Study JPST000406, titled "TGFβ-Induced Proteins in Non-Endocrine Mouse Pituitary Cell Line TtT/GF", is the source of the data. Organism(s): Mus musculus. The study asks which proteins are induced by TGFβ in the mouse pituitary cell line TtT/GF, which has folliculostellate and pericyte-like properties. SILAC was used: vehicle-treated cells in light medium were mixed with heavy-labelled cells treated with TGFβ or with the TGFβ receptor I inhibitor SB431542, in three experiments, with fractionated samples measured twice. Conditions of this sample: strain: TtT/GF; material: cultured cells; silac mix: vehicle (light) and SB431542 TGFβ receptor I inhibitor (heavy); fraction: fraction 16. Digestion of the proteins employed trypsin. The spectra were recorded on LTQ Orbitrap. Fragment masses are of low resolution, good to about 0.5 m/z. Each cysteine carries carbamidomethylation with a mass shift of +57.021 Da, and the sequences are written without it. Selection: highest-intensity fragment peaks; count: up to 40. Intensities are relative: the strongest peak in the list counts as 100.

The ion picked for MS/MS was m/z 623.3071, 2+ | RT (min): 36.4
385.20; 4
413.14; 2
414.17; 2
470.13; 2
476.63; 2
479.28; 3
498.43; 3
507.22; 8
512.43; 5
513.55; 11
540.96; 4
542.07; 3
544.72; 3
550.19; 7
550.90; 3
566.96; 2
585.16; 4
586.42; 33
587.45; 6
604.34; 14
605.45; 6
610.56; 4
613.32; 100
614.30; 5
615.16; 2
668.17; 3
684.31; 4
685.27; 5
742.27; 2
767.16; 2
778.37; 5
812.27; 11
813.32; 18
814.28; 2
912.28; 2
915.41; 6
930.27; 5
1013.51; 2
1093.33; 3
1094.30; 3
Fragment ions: y8-H2O++ or y8-NH3++ at 513.55 | y7 at 915.41 | y6 at 778.37 | b8 at 930.27 | b9 at 1093.33 | b6 at 668.17 | y3 at 479.28 | b8-H2O at 912.28 | b7 at 767.16
Rank 1: AMQHAEVYYK(+6.02)
Est. probability: 90%
Chemical formula: C50[13C]6H82N14O16S; Mass error: +3.3 ppm; Explained intensity: 13%; Bond coverage: 6 of 9; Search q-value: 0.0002; Protein: Protein PBDC1 (Pbdc1, Q9D0B6); Residues: 43-52